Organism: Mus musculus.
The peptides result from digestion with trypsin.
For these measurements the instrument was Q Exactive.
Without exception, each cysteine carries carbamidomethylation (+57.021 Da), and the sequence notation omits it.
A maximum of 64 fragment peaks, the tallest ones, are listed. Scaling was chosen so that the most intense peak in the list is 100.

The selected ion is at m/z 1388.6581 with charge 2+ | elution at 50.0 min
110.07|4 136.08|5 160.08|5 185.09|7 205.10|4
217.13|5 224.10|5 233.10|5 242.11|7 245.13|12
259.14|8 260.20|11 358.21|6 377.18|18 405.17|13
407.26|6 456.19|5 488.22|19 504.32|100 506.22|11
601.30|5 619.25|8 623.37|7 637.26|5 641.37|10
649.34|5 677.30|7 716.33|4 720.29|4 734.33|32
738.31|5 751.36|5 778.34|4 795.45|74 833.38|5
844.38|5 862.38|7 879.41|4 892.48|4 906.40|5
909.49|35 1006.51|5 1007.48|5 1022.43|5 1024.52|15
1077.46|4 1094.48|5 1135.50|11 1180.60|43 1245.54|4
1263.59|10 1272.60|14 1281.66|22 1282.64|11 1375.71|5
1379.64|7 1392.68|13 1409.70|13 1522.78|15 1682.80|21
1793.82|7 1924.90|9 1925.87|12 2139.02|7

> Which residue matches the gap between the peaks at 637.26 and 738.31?
Taking the difference yields 101.05, in agreement with threonine (T), residue mass 101.05.

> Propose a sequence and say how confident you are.
MTPSGYTLDQCIQTGVDNPGHPFIK (0.99)

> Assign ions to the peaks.
110.07,imm. H
136.08,imm. Y
185.09,internal PS
205.10,a2
217.13,internal PF-CO
224.10,internal PSG-H2O
233.10,b2
242.11,internal PSG
245.13,internal PF
260.20,y2
358.21,internal PFI
405.17,internal PSGY
407.26,y3
456.19,b5-H2O
504.32,y4
506.22,internal PSGYT
619.25,b6-H2O
637.26,b6
641.37,y5
649.34,internal PGHPFI
720.29,b7-H2O
738.31,b7
795.45,y7
833.38,b8-H2O
892.48,y8-NH3
909.49,y8
1006.51,y9-H2O
1007.48,y9-NH3
1024.52,y9
1077.46,b10-NH3
1094.48,b10
1180.60,y11
1263.59,y23-H2O++
1272.60,y23++
1281.66,y12
1379.64,precursor-H2O++
1392.68,y13-NH3
1409.70,y13
1522.78,y14
1682.80,y15
1793.82,y16-NH3

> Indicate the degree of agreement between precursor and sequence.
The error is +0.7 ppm, given a calculated m/z of 1388.6571.

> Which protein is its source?
Creatine kinase S-type, mitochondrial (Ckmt2, Q6P8J7), residues 80 to 104.

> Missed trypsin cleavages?
None were missed.

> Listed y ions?
y2, y3, y4, y5, y7, y8, y9, y11, y12, y13, y14, y15 and y23.